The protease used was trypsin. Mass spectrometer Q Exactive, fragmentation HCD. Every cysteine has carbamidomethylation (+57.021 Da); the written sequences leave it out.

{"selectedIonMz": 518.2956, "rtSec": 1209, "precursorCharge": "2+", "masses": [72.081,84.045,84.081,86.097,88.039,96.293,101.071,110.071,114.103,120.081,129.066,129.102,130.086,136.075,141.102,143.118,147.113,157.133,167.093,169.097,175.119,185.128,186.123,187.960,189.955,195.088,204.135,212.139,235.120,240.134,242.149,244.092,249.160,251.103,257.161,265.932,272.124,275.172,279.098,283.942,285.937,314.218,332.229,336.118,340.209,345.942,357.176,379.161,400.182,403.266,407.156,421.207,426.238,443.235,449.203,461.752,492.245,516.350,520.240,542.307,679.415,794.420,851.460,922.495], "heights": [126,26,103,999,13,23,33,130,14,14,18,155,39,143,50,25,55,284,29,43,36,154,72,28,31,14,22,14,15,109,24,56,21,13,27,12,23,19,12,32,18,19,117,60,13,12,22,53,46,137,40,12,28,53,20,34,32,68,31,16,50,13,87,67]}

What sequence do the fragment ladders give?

The precursor ion at m/z 518.2956 carries charge 2+, so its neutral mass is 1034.577 Da.

y-ion ladder, read starting at the C-terminus, from H2O plus a proton (19.018):
y1 147.113: +128.095 = K
y2 275.172: +128.059 = Q
y3 403.266: +128.094 = K
y4 516.350: +113.084 = L/I
y5 679.415: +163.065 = Y
Interval from the last y ion to the full peptide (MH+): 356.17 = a gap of unknown composition

b ions read from the N-terminal end; the starting point is a proton (1.007):
b(n) 242.149: +241.142 = possibly L/I + Q
b(n) 357.176: +115.027 = D
b(n) 520.240: +163.064 = Y

Reading, N- to C-terminus: [241.142 Da]DYLKQK (unresolved stretches are given as masses). Any L could be I.

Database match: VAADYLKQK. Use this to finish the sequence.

VAA weighs 241.143, for the gap of 241.142.
Its calculated mass is 1034.576 Da, and the precursor gives 1034.577.

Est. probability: 99%
Peak identities: 147.113 y1, 275.172 y2, 403.266 y3, 516.350 y4, 679.415 y5, 340.209 y5++, 242.149 b3, 357.176 b4, 520.240 b5, 129.102 y1-H2O, 130.086 y1-NH3, 257.161 y2-H2O, 143.118 a2, 492.245 a5, 251.103 int(DY-CO), 279.098 int(DY), 72.081 imm(V), 84.045 imm(Q-NH3), 84.081 imm(K-NH3), 86.097 imm(L/I), 88.039 imm(D), 101.071 imm(Q), 136.075 imm(Y)